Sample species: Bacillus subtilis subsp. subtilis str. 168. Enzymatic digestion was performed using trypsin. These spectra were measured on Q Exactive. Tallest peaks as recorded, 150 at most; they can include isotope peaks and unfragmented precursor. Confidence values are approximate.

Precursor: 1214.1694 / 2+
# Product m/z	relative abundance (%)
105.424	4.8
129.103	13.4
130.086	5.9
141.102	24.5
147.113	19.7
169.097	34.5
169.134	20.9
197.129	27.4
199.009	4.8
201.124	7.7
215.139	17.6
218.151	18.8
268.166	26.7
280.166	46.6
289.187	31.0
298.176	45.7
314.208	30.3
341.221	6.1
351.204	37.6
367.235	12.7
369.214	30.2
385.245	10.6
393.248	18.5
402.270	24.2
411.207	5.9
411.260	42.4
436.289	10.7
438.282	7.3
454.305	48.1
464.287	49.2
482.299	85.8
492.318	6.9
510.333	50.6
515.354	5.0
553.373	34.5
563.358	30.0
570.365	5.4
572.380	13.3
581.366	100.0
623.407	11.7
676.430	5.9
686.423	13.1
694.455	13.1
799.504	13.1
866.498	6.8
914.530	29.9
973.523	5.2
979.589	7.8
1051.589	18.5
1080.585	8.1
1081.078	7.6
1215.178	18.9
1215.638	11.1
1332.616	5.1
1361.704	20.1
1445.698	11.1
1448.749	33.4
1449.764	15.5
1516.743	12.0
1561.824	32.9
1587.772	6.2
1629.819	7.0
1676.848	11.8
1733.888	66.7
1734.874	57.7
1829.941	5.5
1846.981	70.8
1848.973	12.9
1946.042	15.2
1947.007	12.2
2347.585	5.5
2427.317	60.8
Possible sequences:
1. APVTLVIGDLSFYHDLNGLLAAK (99%)
Mods: none
Calculated monoisotopic mass: 2426.3209 Da
Intensity explained: 85%
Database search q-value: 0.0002
From protein: 2-succinyl-5-enolpyruvyl-6-hydroxy-3-cyclohexene-1-carboxylate synthase (menD, P23970)
Residues: 449-471
Species: Bacillus subtilis
Residues whose order the peaks leave open: A1-P2, F12-Y13
Assigned peaks: y1 147.113 | y2 218.151 | y3 289.187 | y4 402.270 | y5 515.354 | y6 572.380 | y7 686.423 | y8 799.504 | y9 914.530 | y10 1051.589 | y12 1361.704 | y13 1448.749 | y14 1561.824 | y15 1676.848 | y16 1733.888 | y17 1846.981 | y18 1946.042 | y18++ 973.523 | y20++ 1080.585 | b2 169.097 | b3 268.166 | b4 369.214 | b5 482.299 | b6 581.366 | b7 694.455 | b9 866.498 | b10 979.589 | y1-H2O 129.103 | y1-NH3 130.086 | y2-NH3 201.124 | y4-NH3 385.245 | y17-NH3 1829.941 | b4-H2O 351.204 | b5-H2O 464.287 | b6-H2O 563.358 | b7-H2O 676.430 | a2 141.102 | a4 341.221 | a5 454.305 | a6 553.373 | precursor 2427.317 | internal PV-CO 169.134 | internal PV 197.129 | internal TL 215.139 | internal PVT-H2O 280.166 | internal PVT 298.176 | internal VTL 314.208 | internal PVTL 411.260 | internal PVTLV 510.333 | y20++ isotope 1081.078 | y13 isotope 1449.764